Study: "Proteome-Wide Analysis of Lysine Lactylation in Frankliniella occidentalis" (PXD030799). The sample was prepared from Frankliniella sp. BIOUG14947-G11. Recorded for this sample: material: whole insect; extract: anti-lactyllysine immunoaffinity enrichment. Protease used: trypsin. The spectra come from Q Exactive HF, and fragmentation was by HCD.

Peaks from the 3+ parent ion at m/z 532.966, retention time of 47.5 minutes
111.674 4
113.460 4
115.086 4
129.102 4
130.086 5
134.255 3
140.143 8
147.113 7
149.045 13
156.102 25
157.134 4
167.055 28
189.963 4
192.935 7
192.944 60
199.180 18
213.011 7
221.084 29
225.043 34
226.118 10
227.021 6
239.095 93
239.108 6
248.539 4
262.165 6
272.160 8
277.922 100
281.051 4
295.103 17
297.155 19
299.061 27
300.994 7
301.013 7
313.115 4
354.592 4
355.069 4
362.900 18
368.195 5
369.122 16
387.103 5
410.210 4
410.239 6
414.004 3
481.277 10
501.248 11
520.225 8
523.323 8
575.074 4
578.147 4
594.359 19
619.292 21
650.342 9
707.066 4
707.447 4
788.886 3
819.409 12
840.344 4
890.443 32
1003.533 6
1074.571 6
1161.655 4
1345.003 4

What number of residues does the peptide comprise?
Length: 14 residues.

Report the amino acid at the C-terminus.
Residue: lysine (K).

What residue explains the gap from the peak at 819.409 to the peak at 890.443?
The gap is 71.034, which matches alanine (A), residue mass 71.037.

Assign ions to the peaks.
129.102 = y1-H2O+, 130.086 = y1-NH3+, 147.113 = y1+, 199.180 = a2+, 410.210 = y6++, 520.225 = y4+, 523.323 = b5+, 594.359 = b6+, 619.292 = y5+, 650.342 = y11++, 707.447 = b7+, 819.409 = y6+, 890.443 = y7+, 1003.533 = y8+, 1074.571 = y9+

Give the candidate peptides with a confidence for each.
1) IIAPQAIAK(+72.02)VDEEK - very likely

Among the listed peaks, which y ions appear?
y1, y4, y5, y6, y7, y8, y9 and y11.

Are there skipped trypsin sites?
No.

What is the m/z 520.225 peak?
The ion at m/z 520.225 is y4+, corresponding to the last 4 residues (DEEK), charge 1+.